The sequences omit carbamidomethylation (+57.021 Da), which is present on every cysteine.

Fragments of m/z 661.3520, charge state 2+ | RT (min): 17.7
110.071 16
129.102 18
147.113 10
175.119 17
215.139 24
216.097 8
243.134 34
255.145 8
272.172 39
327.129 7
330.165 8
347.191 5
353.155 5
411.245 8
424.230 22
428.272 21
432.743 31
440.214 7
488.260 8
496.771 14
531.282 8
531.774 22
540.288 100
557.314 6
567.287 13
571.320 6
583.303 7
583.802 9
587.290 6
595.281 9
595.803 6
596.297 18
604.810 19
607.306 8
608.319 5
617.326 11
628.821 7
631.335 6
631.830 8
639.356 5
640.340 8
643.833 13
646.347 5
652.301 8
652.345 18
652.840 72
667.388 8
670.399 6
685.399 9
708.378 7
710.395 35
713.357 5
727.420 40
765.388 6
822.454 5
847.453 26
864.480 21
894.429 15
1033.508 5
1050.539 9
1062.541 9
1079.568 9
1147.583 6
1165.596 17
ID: IESQHGIERPR (99%)
Mods: none
Elemental formula: C55H92N20O18
Mass error: -0.3 ppm
Matched intensity: 79%
Cleavages seen: 10 of 10
From protein: Protein piccolo (PCLO, Q9Y6V0)
Protein's organism: Homo sapiens
Precursor neutral mass: 1320.689 Da
Peak assignments:
imm H: 110.071
y1+: 175.119
a2+: 215.139
internal SQ: 216.097
b2+: 243.134
y2-NH3+: 255.145
y2+: 272.172
b3+: 330.165
internal SQH: 353.155
y3-NH3+: 411.245
y7-NH3++: 424.230
y3+: 428.272
y7++: 432.743
b4-H2O+: 440.214
y8-NH3++: 488.260
y8++: 496.771
y9-H2O++: 531.282
y9-NH3++: 531.774
y9++: 540.288
y4+: 557.314
a5+: 567.287
b5+: 595.281
y10-H2O++: 595.803
y10-NH3++: 596.297
y10++: 604.810
b6+: 652.301
parent-H2O++: 652.345
parent-NH3++: 652.840
y5+: 670.399
y6-NH3+: 710.395
y6+: 727.420
b7+: 765.388
y7-NH3+: 847.453
y7+: 864.480
b8+: 894.429
b9-NH3+: 1033.508
b9+: 1050.539
y9-NH3+: 1062.541
y9+: 1079.568
b10+: 1147.583

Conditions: Origin (species): Homo sapiens. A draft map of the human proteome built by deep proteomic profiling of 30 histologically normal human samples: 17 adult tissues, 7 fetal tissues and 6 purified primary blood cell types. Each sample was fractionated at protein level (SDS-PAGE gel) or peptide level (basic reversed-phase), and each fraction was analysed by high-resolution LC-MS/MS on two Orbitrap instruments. Conditions of this sample: clinical group: histologically normal; time: adult; material: frontal cortex; extract: basic reversed-phase peptide fractionation; method: basic reversed-phase fractionation, LTQ Orbitrap Elite; fraction: 08. The peptides result from digestion with trypsin. Fragmentation was carried out by HCD.